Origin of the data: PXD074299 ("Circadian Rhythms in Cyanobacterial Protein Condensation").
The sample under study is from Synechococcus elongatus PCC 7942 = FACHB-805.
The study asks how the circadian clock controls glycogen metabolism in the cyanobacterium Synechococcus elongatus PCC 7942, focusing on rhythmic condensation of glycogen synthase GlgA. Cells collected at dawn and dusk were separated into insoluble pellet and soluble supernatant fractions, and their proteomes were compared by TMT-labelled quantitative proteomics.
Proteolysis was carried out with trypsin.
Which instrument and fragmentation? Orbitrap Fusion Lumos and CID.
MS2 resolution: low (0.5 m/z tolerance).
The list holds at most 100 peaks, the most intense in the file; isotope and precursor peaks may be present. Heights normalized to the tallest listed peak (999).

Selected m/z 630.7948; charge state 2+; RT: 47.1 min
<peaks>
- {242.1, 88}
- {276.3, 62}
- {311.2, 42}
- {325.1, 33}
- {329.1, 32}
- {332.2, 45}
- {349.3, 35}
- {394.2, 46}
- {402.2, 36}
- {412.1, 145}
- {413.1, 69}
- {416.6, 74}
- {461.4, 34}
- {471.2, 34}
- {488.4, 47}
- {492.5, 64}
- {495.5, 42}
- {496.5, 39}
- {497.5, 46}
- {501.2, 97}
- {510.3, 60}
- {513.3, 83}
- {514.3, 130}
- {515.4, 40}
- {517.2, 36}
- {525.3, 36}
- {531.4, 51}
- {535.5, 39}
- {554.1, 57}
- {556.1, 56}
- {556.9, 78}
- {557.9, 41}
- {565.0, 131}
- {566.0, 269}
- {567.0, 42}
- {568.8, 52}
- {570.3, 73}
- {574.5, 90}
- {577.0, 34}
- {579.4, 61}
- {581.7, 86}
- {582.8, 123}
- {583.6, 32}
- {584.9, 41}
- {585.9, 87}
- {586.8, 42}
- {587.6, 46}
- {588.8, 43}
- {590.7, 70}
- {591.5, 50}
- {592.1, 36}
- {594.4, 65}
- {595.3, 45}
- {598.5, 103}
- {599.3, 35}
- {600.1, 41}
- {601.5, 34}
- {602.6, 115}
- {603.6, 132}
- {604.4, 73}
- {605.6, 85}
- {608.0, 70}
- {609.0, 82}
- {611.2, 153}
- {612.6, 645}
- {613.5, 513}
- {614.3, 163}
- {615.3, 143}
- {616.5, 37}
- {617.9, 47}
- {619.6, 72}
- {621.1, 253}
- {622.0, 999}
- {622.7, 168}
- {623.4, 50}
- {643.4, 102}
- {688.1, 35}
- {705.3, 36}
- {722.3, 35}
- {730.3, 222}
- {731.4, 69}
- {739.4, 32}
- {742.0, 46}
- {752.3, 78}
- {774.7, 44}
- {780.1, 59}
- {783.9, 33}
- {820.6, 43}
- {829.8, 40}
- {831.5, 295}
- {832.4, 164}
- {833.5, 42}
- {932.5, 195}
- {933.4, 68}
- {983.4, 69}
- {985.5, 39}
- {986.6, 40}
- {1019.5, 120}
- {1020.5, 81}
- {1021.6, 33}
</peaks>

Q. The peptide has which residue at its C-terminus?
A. Arginine, written R.

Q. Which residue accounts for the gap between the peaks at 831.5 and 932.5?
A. The observed gap, 101.0, agrees with the residue mass of threonine (T), 101.0.

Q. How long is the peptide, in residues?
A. A total of 11 residues.

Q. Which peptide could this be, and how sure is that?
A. [Acetyl]-AQSTTSETHTR
ID confidence: very strong, 99%

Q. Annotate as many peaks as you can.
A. 622.0: prec-H2O^2 | 831.5: y7 | 730.3: y6 or b7-NH3 | 932.5: y8 | 832.4: y7+i | 514.3: y4 | 1019.5: y9 | 643.4: y5 | 574.5: y10^2 | 242.1: b2 | 513.3: b5-H2O | 1020.5: y9+i | 933.4: y8+i | 276.3: y2 | 531.4: b5 | 311.2: b3-H2O | 515.4: y4+i | 985.5: b9 | 402.2: a4 | 329.1: b3

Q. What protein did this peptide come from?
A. Fructose-1,6-bisphosphatase class 1 (fbp, Q59943), residues 2 to 12.

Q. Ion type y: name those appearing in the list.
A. y2, y4, y5, y7, y8, y9 and y10.

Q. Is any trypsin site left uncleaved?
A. None were missed.

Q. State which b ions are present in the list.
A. b2, b3, b5 and b9.